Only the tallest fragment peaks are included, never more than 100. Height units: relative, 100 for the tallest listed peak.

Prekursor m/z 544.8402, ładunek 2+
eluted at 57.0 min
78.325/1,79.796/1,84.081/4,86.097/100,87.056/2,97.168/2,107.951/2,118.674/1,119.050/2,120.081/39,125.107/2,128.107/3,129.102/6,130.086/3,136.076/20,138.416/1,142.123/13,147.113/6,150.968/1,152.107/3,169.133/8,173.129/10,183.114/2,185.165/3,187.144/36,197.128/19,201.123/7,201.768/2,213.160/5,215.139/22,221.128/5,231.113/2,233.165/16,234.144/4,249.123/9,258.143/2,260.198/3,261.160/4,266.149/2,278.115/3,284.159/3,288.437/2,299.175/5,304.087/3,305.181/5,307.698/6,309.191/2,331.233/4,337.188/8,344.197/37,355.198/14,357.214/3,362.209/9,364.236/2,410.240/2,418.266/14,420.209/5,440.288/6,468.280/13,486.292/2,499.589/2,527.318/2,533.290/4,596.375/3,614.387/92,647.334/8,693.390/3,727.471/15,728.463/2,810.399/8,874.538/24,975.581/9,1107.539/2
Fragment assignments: y1 +K at 147.113 | y2 +L at 260.198 | y3 +A at 331.233 | y4 +S at 418.266 | y6 +PV at 614.387 | y6++ at 307.698 | y7 +I at 727.471 | y7++ at 364.236 | y8 +F at 874.538 | y9 +T at 975.581 | b2 +IT at 215.139 | b3 +F at 362.209 | y1-H2O at 129.102 | y1-NH3 at 130.086 | y6-H2O at 596.375 | b2-H2O at 197.128 | b3-H2O at 344.197 | a2 at 187.144 | int(TF-CO) at 221.128 | int(TF-H2O) at 231.113 | int(FI-CO) at 233.165 | int(TF) at 249.123 | int(VSA) at 258.143 | int(FI) at 261.160 | int(PVS-H2O) at 266.149 | int(PVS) at 284.159 | int(PVSA) at 355.198 | int(PVSAL) at 468.280 | imm K-NH3 at 84.081 | imm L/I at 86.097 | imm F at 120.081
First choice: ITFIPVSALK
Match probability: 0.99
PTMs: none
Calculated mass: 1087.6641 Da
Precursor mass error: +1.6 ppm
Precursor neutral mass: 1087.666 Da
Order not fixed by the main ion series: P5-V6

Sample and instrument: The material is from Maribacter sp. MAR_2009_72. Recorded for this sample: strain: MAR_2009_72 (DSM 29384); material: cells; medium: HaHa_100V with 0.3 g/L casamino acids; treatment: galactose; dose: 2 g/L; time: harvest at OD600 0.25. The proteins had been digested by trypsin. The measurements used Q Exactive HF as the mass spectrometer and HCD for fragmentation.